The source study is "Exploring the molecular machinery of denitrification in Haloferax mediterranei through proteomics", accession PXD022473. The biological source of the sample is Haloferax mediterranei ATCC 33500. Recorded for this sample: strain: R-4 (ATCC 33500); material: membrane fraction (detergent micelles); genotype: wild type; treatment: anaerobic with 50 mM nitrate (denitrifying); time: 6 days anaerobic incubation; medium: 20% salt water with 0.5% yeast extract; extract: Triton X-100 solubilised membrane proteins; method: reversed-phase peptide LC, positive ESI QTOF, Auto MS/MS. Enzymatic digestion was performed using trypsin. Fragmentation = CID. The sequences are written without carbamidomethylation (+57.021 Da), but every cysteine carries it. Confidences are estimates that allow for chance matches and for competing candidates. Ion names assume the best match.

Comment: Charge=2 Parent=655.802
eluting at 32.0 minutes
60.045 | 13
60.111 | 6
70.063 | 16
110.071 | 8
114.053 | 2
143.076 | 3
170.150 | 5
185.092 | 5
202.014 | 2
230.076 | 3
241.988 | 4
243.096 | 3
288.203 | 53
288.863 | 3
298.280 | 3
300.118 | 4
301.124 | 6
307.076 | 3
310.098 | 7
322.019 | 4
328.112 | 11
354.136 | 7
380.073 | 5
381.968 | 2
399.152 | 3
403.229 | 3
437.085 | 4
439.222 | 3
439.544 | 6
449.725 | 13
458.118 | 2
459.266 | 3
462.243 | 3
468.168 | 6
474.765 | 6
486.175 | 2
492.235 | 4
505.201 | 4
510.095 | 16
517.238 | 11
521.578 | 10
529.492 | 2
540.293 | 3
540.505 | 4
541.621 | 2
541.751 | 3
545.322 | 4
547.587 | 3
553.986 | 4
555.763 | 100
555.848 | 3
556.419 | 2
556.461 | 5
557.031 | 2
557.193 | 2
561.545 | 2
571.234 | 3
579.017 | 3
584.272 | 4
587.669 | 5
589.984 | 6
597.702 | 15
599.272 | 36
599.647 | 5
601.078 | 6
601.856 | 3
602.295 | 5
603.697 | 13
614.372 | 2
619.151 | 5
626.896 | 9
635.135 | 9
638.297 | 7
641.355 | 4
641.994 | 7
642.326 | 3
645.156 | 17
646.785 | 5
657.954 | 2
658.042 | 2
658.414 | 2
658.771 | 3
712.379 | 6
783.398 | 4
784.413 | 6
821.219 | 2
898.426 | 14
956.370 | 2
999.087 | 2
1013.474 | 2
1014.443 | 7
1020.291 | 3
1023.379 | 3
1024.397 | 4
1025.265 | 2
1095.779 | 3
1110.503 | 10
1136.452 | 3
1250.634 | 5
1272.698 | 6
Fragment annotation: y2 = 288.20 | y3 = 403.23 | y4 = 540.29 | y6 = 712.38 | y7 = 783.40 | y8 = 898.43 | y8 2+ = 449.73 | y9 = 1013.47 | y10 = 1110.50 | y10 2+ = 555.76 | y11 2+ = 599.27 | b1 = 114.05 | parent-H2O 2+ = 646.79 | internal SP = 185.09 | internal SPD = 300.12 | internal PDD = 328.11 | internal PDDA = 399.15 | internal PDDAAT = 571.23 | imm S = 60.05 | imm P = 70.06 | imm H = 110.07
Peptide call: [Acetyl]-ASPDDAATHDLR
How sure: 99%
Modifications: acetylation on the N-terminus
Molecular formula: C53H83N17O22
Monoisotopic mass: 1309.5899 Da
Intensity explained: 46%
Backbone bonds with an ion: 9 of 11
Protein: DUF8049 domain-containing protein (HFX_1723, I3R5B9)
Organism: Haloferax mediterranei
Precursor neutral mass: 1309.589 Da
Stretches of unproven order: A7-T8, L11-R12